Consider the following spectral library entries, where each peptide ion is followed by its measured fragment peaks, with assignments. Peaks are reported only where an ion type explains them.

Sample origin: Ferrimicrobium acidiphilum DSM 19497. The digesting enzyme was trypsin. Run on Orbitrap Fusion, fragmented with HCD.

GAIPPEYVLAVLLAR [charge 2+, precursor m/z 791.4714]
242.153 3 b3
622.369 4 y11^2+
642.423 3 y6
670.901 100 y12^2+
755.516 8 y7
854.584 3 y8
1017.640 5 y9
1146.676 5 y10
1243.744 14 y11
1340.789 10 y12
How sure: 0.99